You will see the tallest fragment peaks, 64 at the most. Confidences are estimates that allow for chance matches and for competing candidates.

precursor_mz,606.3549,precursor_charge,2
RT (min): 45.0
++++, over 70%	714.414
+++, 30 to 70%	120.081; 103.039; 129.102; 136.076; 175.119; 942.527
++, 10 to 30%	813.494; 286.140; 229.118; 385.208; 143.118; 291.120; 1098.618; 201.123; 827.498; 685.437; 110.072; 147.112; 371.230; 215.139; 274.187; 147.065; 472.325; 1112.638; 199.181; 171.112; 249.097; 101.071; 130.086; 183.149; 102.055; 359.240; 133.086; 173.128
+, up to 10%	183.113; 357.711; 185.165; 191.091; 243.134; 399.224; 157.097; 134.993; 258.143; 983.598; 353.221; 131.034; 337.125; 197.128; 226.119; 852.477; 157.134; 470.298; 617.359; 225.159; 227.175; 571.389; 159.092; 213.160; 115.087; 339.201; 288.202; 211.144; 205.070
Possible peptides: {"VGIDLPTIEVR": "medium, 80%", "VGLDLPTIEVR": "very low, 20%"}
Precursor neutral mass: 1210.695 Da
Peak assignments for the first candidate: Imm-E = 102.055, a2 = 129.102, b2 = 157.097, y1 = 175.119, y2 = 274.187, int GID = 286.140, y6^2 = 357.711, b4 = 385.208, int GIDL = 399.224, y5 = 617.359, y6 = 714.414, y7 = 827.498, y8 = 942.527, y10 = 1112.638

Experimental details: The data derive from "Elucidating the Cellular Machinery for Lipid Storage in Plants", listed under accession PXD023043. Taxon: Nicotiana benthamiana. The protein sample was treated with trypsin for digestion. Spectra from Q Exactive.